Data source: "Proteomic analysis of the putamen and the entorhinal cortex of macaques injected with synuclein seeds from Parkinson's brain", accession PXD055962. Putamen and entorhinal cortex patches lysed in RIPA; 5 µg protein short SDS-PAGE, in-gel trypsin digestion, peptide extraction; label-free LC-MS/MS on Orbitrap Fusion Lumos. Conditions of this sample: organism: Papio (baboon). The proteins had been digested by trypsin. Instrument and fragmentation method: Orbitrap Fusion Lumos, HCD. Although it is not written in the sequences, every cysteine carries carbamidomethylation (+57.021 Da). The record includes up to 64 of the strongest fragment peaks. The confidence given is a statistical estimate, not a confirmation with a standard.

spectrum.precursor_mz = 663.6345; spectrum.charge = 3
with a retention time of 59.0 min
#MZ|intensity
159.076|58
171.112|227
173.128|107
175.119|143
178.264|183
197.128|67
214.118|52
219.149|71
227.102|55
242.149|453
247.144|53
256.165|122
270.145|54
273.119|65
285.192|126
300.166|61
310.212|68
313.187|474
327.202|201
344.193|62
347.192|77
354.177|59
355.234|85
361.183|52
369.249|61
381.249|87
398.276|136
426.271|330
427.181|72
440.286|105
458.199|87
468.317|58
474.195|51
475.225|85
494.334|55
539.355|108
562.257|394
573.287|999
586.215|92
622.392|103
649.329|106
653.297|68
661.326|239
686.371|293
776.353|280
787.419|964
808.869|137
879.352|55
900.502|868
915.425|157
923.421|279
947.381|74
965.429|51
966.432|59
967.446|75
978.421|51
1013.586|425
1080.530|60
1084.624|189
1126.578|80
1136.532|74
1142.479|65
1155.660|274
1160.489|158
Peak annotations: 562.257 -> y5, 661.326 -> y6, 1160.489 -> y11, 175.119 -> y1, 458.199 -> y4-NH3, 475.225 -> y4, 947.381 -> y8, 273.119 -> b4, 1142.479 -> y11-H2O, 966.432 -> y20^2, 354.177 -> b5-H2O, 159.076 -> b2, 361.183 -> y3, 474.195 -> y8^2
Proposed sequence: GTGGVDTAAVGGVFDVSNADR with an aluminium ion in place of three protons (+23.958 Da); the site is not settled
Est. probability: 40%
Other candidates: none
Measured neutral mass: 1987.882 Da